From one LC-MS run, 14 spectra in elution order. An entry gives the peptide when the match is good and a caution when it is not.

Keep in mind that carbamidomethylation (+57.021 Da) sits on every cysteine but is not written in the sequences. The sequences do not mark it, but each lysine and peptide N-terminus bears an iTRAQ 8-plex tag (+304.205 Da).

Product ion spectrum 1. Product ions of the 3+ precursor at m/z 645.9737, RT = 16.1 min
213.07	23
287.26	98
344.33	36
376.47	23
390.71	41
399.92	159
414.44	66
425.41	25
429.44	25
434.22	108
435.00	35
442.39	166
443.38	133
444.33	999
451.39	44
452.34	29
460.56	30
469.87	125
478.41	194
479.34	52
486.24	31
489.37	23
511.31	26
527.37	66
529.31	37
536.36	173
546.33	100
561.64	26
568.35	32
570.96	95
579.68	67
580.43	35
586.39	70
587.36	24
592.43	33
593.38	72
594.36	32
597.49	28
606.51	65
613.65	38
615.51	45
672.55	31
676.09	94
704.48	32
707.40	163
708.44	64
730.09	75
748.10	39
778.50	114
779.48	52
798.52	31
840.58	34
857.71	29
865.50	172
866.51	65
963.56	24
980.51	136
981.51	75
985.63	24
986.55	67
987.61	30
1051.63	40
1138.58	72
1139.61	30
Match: HSGPN(deam)SADSANDGFVR
Probability: 95%
Mass error: -1.7 ppm
Matched intensity: 51%
Bond coverage: 11 of 15
Measured neutral mass: 1934.899 Da
Explained peaks: y4 478.41, b8 2+ 536.36, y8 865.50, b1 442.39, y6 707.40, b5 2+ 399.92, y9 980.51, b7-H2O 2+ 469.87, y7 778.50, b9-H2O 2+ 570.96, y13 2+ 676.09, y9 13C 981.51, y5 593.38, y11 1138.58, b3 586.39, a1 414.44, y8 13C 866.51, y6 13C 708.44, y4 13C 479.34, y7 13C 779.48, b10 2+ 615.51, y10 1051.63, y15 2+ 748.10, b2 529.31, y5 13C 594.36, y14 2+ 704.48, b3-H2O 568.35, b5 798.52, b11 2+ 672.55, y11 13C 1139.61, b2-H2O 511.31, b3 13C 587.36

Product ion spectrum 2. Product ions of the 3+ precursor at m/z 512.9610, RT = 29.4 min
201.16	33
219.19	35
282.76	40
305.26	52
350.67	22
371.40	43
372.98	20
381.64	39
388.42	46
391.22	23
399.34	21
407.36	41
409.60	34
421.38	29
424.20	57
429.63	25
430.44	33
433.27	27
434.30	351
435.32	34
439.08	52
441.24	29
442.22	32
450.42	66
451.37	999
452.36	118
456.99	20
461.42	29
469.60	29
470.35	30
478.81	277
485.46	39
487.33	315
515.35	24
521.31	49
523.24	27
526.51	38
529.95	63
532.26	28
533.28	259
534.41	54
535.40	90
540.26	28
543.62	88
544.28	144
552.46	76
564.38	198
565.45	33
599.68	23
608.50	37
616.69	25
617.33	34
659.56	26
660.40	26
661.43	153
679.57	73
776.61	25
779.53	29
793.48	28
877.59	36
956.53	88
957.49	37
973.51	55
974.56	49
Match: no confident match
Measured neutral mass: 1535.861 Da

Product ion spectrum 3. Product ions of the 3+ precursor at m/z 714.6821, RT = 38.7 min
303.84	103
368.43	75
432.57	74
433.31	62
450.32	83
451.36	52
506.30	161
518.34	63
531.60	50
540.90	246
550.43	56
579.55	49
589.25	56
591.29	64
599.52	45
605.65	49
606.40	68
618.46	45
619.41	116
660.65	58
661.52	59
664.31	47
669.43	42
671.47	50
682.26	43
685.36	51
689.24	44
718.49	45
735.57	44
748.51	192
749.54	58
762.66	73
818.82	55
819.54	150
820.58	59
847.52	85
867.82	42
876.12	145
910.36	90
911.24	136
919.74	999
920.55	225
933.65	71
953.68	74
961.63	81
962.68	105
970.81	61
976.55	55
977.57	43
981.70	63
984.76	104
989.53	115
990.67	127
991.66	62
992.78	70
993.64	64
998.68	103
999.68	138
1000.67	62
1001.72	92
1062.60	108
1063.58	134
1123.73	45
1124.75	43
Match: SNIEANESEEERQFR
Probability: 99%
Mass error: -2.2 ppm
Matched intensity: 32%
Bond coverage: 12 of 14
Measured neutral mass: 2141.024 Da
Explained peaks: y8 2+ 540.90, b4 748.51, b2 506.30, b5 819.54, y14 2+ 876.12, b13 2+ 911.24, y8-NH3 1063.58, b3 619.41, b7 1062.60, b14 2+ 984.76, y4 2+ 303.84, y3 450.32, b6 933.65, y4 606.40, b5 13C 820.58, b4 13C 749.54, y5 735.57

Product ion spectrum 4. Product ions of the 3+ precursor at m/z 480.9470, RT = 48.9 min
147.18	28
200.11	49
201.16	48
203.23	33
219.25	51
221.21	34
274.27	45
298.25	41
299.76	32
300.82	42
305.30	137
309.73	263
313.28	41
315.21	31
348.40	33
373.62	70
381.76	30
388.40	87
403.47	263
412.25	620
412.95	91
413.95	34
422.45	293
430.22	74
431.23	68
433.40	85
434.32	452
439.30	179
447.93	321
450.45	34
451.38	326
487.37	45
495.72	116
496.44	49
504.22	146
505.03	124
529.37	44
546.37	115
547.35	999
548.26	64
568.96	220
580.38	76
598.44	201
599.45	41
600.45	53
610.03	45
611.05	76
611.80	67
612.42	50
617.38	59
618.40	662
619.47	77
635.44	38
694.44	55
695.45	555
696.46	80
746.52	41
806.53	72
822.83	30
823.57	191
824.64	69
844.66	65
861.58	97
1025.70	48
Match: EIAQD(-h2o)FK
Probability: 90%
Mass error: -2.9 ppm
Matched intensity: 70%
Bond coverage: 6 of 6
Measured neutral mass: 1439.819 Da
Explained peaks: b2 547.35, b3 618.40, y4 2+ 412.25, y3 695.45, b1 434.32, y1 451.38, y5 2+ 447.93, b5 2+ 422.45, b3 2+ 309.73, y4-H2O 2+ 403.47, y2 598.44, y4 823.57, y6 2+ 504.22, y1-H2O 433.40, y3 13C 696.46, b3 13C 619.47, y2-H2O 580.38, y4-NH3 806.53, y4 13C 824.64, b2 13C 548.26, b3-H2O 600.45, b2-H2O 529.37, b4 746.52, y2 13C 599.45, y2 2+ 299.76

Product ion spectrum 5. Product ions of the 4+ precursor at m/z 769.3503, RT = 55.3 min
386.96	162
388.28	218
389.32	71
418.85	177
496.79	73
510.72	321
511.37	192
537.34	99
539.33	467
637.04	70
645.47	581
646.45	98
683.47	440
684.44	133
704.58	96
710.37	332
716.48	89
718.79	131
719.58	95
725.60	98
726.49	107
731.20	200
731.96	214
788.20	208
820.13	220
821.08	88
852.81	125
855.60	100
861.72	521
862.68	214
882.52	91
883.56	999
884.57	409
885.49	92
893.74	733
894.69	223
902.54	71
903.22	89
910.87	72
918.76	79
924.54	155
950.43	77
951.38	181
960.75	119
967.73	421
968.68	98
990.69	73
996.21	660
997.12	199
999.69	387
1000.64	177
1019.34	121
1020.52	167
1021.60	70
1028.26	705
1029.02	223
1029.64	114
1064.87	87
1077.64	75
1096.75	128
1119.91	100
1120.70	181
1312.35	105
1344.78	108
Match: SYQAEHGPDFPW(diox)SVGEDM(ox)SVDGRR
Probability: 35%
Measured neutral mass: 3073.372 Da
Explained peaks: b5 883.56, y15 2+ 893.74, y18 2+ 1028.26, b9 2+ 645.47, b7 2+ 539.33, b3 683.47, b23 3+ 967.73, b5 13C 884.57, y17 2+ 999.69, b6 2+ 510.72, y14 2+ 820.13, y3 388.28, y8 or y16 2+ 951.38, y7 2+ 418.85, b6 1020.52, b3 13C 684.44, y19 2+ 1096.75, b14-H2O 2+ 960.75, a4 726.49, b17 2+ 1119.91, b2-H2O 537.34, b7 1077.64, y17-H2O 2+ 990.69, b13-H2O 2+ 910.87, y3 13C 389.32, b6 13C 1021.60

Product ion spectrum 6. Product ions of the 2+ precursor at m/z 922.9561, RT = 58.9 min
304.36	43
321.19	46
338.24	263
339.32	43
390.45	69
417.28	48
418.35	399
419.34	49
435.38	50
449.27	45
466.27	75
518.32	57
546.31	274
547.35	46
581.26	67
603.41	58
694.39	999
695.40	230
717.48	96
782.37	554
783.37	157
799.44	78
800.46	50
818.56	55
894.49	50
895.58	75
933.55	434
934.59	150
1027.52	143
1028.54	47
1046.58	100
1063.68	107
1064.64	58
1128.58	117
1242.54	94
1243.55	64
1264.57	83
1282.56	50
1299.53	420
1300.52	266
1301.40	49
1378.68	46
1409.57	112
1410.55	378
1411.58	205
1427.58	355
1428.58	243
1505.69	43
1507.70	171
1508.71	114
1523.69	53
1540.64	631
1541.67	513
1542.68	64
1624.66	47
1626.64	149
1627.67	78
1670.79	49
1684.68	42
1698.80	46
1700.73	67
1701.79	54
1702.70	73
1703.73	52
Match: LQGNTDLW(diox)NEYR
Probability: 90%
Mass error: -1.7 ppm
Matched intensity: 61%
Bond coverage: 11 of 11
Measured neutral mass: 1843.898 Da
Explained peaks: y5-NH3 782.37, b6 933.55, y10 1299.53, b1 418.35, y11-NH3 1410.55, y11 1427.58, b2 546.31, y10 13C 1300.52, y2 338.24, y11 13C 1428.58, y11-NH3 13C 1411.58, b10 1507.70, y5-NH3 13C 783.37, b6 13C 934.59, y7 1027.52, y8 1128.58, b10 13C 1508.71, y11-H2O 1409.57, b7 1046.58, b4 717.48, y9 1242.54, b8 1264.57, y5 799.44, a1 390.45, y4 581.26, y9 13C 1243.55, b3 603.41, a2 518.32, b5 818.56, y6-H2O 894.49, y10-NH3 1282.56, b1 13C 419.34, b11 1670.79, y2-NH3 321.19, b2 13C 547.35, b9 1378.68, y3-H2O 449.27

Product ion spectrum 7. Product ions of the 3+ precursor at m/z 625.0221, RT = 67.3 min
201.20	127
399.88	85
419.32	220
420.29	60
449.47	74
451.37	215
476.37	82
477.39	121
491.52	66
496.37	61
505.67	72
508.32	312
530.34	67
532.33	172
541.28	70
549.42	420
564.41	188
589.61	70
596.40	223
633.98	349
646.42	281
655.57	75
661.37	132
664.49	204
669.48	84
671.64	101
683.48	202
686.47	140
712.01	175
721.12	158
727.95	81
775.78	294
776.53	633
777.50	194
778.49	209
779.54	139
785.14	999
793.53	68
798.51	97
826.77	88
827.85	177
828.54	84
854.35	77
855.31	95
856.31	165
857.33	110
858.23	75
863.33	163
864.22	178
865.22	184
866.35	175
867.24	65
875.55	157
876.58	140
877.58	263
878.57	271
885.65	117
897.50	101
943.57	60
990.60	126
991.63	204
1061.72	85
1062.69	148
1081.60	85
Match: NIEDVIAQGVGK with a sodium ion in place of a proton (+21.982 Da) (unlocalised)
Probability: 90%
Measured neutral mass: 1872.044 Da
Explained peaks: b9 2+ 633.98, y2 508.32, y4-H2O 646.42, b1 419.32, y1 451.37, y4 664.49, b3 or b10 2+ 683.48, b11 2+ 712.01, b2 or b7-H2O 2+ 532.33, b5 897.50, y10 2+ 671.64, b4 798.51, b7 1081.60, y11 2+ 727.95, b5 2+ 449.47, b7 2+ 541.28, b1 13C 420.29

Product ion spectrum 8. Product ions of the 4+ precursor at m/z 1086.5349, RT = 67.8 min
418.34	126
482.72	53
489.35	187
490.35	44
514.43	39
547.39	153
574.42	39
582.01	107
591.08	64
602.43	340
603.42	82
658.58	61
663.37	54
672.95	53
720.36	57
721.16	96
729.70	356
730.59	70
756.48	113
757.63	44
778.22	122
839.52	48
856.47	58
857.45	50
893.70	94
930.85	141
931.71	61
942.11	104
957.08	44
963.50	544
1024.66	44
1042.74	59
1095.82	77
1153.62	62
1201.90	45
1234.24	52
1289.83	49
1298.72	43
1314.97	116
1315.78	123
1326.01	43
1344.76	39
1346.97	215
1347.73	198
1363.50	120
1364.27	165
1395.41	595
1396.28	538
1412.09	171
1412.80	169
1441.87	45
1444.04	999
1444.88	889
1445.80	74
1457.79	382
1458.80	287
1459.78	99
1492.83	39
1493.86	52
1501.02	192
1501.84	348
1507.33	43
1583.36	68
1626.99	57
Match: LALPGHAESYNPPPEYLPTEEERLAW(diox)M(ox)QQEPIER
Probability: 30%
Measured neutral mass: 4342.110 Da
Explained peaks: y23 2+ 1444.04, y22 2+ 1395.41, b11 1457.79, b11 2+ 729.70, b3 602.43, b11 13C 1458.80, y21 2+ 1346.97, y24 2+ 1501.02, b2 489.35, b8 2+ 547.39, b1 418.34, a10 1315.78, b12 2+ 778.22, b5 756.48, b9-H2O 2+ 582.01, b6 893.70, b3 13C 603.42, y17 2+ 1095.82, b9 2+ 591.08, b7 2+ 482.72, b5 13C 757.63, b2 13C 490.35, a3 574.42, y4 514.43

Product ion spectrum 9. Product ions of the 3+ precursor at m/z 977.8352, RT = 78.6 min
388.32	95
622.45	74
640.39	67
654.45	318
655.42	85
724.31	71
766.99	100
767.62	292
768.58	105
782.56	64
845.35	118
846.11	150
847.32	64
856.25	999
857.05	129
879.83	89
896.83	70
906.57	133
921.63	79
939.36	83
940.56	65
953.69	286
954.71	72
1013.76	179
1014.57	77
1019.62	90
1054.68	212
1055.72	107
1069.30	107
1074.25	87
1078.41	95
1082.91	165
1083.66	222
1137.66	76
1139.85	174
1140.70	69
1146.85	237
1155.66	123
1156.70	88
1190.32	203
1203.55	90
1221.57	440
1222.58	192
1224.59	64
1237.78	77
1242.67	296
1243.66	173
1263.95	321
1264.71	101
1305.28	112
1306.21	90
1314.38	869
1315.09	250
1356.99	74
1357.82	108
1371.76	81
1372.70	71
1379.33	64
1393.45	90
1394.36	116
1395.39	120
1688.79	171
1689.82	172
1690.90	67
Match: none found
Measured neutral mass: 2930.484 Da

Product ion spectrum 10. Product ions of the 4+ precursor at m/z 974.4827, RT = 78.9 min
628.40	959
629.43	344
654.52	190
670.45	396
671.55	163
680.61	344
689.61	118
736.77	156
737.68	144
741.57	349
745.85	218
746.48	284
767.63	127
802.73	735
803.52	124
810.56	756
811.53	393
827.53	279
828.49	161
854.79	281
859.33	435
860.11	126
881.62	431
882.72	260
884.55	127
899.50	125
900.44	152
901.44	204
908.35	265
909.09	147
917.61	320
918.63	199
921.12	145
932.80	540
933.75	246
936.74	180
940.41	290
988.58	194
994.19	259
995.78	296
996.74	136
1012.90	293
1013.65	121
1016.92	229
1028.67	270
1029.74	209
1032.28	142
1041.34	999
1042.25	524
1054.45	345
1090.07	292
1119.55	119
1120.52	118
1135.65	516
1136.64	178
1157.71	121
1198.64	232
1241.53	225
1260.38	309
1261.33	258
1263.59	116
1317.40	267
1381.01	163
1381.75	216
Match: DHLPPPGEETLILM(ox)CGPPPM(diox)IQFACLPNLER
Probability: 75%
Measured neutral mass: 3893.902 Da
Explained peaks: b16 2+ 1041.34, y5 628.40, b12 2+ 802.73, b14 2+ 932.80, b13 2+ or y14 2+ 859.33, b3 670.45, y6 741.57, y5 13C 629.43, b15 2+ 1012.90, y15 2+ 908.35, y7 901.44, y16 2+ 936.74, b3 13C 671.55, b16-H2O 2+ 1032.28, b4 767.63, y9 1119.55, b10 2+ 689.61

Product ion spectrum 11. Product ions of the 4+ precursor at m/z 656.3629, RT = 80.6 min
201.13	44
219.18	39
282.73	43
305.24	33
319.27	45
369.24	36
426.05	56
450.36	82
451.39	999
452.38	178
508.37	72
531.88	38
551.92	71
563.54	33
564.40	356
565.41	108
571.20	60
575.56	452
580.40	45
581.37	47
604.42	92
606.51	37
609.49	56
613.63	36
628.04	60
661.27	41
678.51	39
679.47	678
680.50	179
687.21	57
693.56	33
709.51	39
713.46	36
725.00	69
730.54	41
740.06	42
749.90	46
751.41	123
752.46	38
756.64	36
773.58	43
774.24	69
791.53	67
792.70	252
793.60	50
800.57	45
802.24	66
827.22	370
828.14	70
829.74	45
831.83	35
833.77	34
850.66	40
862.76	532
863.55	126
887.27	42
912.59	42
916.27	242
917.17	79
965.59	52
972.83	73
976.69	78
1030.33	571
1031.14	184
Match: no confident match
Measured neutral mass: 2621.422 Da

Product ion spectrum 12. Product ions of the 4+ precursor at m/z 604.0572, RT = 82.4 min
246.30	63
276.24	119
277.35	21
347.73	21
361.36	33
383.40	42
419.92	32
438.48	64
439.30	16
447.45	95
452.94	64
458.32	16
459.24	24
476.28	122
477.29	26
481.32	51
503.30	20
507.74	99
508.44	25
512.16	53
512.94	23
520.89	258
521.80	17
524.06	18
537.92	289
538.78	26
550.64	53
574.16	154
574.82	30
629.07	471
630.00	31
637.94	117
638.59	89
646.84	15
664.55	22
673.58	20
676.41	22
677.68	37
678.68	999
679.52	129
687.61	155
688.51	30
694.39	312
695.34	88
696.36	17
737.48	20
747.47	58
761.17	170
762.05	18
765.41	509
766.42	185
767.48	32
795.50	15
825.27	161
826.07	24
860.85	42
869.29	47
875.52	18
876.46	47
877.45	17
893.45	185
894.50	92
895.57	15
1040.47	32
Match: FSDHVALLSVFQAW(diox)DDAR
Probability: 90%
Mass error: -0.8 ppm
Matched intensity: 76%
Bond coverage: 10 of 17
Measured neutral mass: 2412.200 Da
Explained peaks: b10-H2O 2+ 678.68, y6 765.41, b9-H2O 2+ 629.07, y5 694.39, b7 2+ 537.92, y8 2+ 520.89, y6 13C 766.42, y7 893.45, b11 2+ 761.17, b12 2+ 825.27, b10 2+ 687.61, y4 476.28, b9 2+ 637.94, y7 2+ 447.45, y7 13C 894.50, y5 13C 695.34, y2 246.30, y6-H2O 747.47, b6 2+ 481.32, y7-NH3 876.46, y6 2+ 383.40, y3 361.36, y8 1040.47, y4 13C 477.29, y4-NH3 459.24, y5-H2O 676.41, y5 2+ 347.73, y7-NH3 13C 877.45

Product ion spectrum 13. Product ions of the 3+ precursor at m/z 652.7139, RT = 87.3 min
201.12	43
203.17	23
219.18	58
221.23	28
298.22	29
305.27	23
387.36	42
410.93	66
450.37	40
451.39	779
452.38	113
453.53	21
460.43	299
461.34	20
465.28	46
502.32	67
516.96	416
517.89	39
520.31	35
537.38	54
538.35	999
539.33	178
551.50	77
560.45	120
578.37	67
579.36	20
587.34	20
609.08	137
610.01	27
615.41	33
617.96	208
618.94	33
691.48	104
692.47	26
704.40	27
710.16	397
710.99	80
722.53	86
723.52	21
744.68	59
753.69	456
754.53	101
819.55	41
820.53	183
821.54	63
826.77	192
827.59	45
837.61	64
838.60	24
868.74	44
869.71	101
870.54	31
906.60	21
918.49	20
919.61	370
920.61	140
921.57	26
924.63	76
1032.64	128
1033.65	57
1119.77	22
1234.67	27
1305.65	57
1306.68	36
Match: CIIEVLSN(deam)ALSK
Probability: 99%
Mass error: -1.2 ppm
Matched intensity: 79%
Bond coverage: 11 of 11
Measured neutral mass: 1955.120 Da
Explained peaks: y2 538.35, y1 451.39, b11 2+ 753.69, b6 2+ 516.96, b10 2+ 710.16, b5 919.61, b5 2+ 460.43, b8 2+ 617.96, b4 820.53, y2 13C 539.33, b5 13C 920.61, b8-H2O 2+ 609.08, b6 1032.64, y1 13C 452.38, b3 691.48, y4 722.53, b7-H2O 2+ 551.50, y6 924.63, b2 578.37, y5 837.61, b4 13C 821.54, b6 13C 1033.65, b9 1305.65, b1 465.28, y5-H2O 819.55, b9 13C 1306.68, y2-H2O 520.31, b8 1234.67, b3 13C 692.47, y5 13C 838.60, b7 1119.77, y6-H2O 906.60, y4 13C 723.52, b2 13C 579.36

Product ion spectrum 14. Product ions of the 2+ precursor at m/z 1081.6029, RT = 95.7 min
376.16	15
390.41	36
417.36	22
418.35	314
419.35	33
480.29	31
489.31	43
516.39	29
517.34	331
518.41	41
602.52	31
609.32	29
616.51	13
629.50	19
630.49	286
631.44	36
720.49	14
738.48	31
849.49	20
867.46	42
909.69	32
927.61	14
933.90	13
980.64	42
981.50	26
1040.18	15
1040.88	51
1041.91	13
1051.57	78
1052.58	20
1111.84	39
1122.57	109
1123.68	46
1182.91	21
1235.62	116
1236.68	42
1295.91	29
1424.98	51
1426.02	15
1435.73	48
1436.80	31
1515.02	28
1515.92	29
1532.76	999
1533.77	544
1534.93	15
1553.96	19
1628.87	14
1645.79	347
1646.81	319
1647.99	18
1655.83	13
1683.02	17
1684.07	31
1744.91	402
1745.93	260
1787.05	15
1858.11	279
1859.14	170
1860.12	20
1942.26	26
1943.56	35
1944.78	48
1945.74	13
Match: LVLPSLLAALEEESW(diox)R
Probability: 85%
Mass error: -1.2 ppm
Matched intensity: 85%
Bond coverage: 12 of 15
Measured neutral mass: 2161.191 Da
Explained peaks: y13 1532.76, y13 13C 1533.77, y15 1744.91, y14 1645.79, b2 517.34, y14 13C 1646.81, b1 418.35, b3 630.49, y15 13C 1745.93, y10 1235.62, y9 1122.57, y8 1051.57, b11 1424.98, b7 1040.88, y12 1435.73, y9 13C 1123.68, a2 489.31, y6 867.46, y10 13C 1236.68, y7 980.64, b2 13C 518.41, b8 1111.84, b3 13C 631.44, a1 390.41, b1 13C 419.35, b6-H2O 909.69, y12 13C 1436.80, a3 602.52, y3 480.29, y5 738.48, y13-NH3 1515.92, y4 609.32, b10 1295.91, y7 13C 981.50, b9 1182.91, y8 13C 1052.58, b12 1553.96, b13 1683.02, b11 13C 1426.02, y14-NH3 1628.87, b7 13C 1041.91

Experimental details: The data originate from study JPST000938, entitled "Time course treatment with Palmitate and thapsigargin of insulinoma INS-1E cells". This one is from Rattus rattus. Sample conditions: material: INS-1E insulinoma cells; strain: INS-1E. Protease for the digest: trypsin. Spectra from LTQ Orbitrap Velos, fragmentation method CID. Fragments were measured at unit resolution, so match them within 0.5 m/z.